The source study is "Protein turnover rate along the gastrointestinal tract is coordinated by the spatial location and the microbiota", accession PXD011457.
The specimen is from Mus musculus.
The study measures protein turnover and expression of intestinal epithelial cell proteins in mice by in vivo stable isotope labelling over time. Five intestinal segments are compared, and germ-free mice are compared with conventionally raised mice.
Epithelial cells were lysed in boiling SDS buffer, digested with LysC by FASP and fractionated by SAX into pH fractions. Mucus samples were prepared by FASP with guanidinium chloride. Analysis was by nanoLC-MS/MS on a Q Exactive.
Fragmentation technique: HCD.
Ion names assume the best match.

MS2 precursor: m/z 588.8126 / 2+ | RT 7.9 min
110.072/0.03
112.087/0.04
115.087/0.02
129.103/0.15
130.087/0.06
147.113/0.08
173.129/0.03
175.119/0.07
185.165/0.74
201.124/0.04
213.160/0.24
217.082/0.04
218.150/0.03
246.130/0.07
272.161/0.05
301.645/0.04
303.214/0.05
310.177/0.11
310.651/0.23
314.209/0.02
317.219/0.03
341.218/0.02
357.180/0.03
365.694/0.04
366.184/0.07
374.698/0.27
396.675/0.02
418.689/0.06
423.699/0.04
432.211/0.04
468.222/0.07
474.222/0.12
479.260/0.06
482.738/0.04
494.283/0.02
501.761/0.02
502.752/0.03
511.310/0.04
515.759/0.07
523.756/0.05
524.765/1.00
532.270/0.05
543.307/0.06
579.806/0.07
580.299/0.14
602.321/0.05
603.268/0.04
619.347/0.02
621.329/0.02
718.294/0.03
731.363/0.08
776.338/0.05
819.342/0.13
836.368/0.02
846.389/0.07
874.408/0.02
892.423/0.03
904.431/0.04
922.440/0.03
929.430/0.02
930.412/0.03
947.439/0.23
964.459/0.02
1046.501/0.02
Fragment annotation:
147.113 y1 +K
303.214 y2 +R
619.347 y4 +C(+57.02)R
310.177 y4++
374.698 y5++ +E
432.211 y6++ +D
964.459 y7 +T
482.738 y7++
532.270 y8++ +V
213.160 b2 +LV
314.209 b3 +T
874.408 b7
515.759 b8++ +R
129.103 y1-H2O
130.087 y1-NH3
602.321 y4-NH3
731.363 y5-NH3
365.694 y5-H2O++
366.184 y5-NH3++
846.389 y6-NH3
423.699 y6-NH3++
947.439 y7-NH3
474.222 y7-NH3++
1046.501 y8-NH3
523.756 y8-NH3++
185.165 a2
579.806 p-H2O++
580.299 p-NH3++
173.129 internal VT-CO
201.124 internal VT
217.082 internal TD
112.087 R-NH3 immonium
Shortlist:
- LVTDEC(+57.02)RRK	0.99
Molecular formula: C47H85N17O16S; Calculated mass: 1175.6081 Da; Intensity explained: 56%; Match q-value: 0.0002; Precursor neutral mass: 1175.611 Da; Order not shown by the fragments: C6-R7